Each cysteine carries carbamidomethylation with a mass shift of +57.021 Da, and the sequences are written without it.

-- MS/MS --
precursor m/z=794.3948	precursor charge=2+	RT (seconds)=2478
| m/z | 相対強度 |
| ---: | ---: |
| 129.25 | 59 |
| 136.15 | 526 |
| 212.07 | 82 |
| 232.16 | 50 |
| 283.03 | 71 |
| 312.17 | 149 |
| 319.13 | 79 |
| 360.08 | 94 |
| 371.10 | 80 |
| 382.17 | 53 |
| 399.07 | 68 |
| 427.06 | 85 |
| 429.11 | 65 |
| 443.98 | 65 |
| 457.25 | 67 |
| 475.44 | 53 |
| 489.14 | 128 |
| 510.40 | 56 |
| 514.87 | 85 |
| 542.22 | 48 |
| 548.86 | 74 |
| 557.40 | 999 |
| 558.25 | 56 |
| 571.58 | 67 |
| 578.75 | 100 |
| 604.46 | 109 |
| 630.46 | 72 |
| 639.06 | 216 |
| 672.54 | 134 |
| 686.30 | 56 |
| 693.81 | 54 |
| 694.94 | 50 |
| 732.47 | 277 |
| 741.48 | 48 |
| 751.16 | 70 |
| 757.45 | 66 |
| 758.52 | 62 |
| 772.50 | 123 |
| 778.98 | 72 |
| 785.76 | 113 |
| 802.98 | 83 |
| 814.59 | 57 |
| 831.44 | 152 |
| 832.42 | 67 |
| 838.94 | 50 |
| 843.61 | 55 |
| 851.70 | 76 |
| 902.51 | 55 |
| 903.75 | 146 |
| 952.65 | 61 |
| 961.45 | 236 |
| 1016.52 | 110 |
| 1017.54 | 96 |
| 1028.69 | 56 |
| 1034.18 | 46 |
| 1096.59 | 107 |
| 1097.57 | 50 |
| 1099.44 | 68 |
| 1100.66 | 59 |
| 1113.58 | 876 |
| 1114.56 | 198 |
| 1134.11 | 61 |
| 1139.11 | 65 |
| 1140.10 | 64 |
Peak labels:
232.16: y2+ +GR
360.08: y3+ +Q
489.14: y4+ +E
604.46: y5+ +D
732.47: y6+ +K
831.44: y7+ +V
902.51: y8+ +A
1016.52: y9+ +N
1113.58: y10+ +P
557.40: y10++
639.06: y11++ +Y
312.17: b3+ +(-17.03)-QVT
686.30: b6+ +YPN
757.45: b7+ +A
1099.44: b10+ +VKD
1096.59: y10-NH3+
457.25: b4-H2O+
136.15: imm Y
832.42: y7+ isotope
1097.57: y10-NH3+ isotope
1114.56: y10+ isotope
Candidate sequences:
1. (-17.03)-QVTYPNAVKDEQGR	99%
Mods: cyclisation to pyroglutamate on the N-terminus
Chemical formula: C68H106N20O24
Calculated mass: 1586.7689 Da
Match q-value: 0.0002
From protein: Inosine-5'-monophosphate dehydrogenase (guaB, A0A1S1P243)
Measured neutral mass: 1586.775 Da
Order not shown by the fragments: Q1-T3, G13-R14

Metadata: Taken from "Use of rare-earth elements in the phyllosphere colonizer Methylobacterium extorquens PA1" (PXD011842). Sample from Methylorubrum extorquens PA1. Sample details: strain: PA1; material: bacterial cells. Proteolysis: trypsin. Data were collected with HCD fragmentation on Orbitrap Fusion. Fragments were measured at unit resolution, so match them within 0.5 m/z.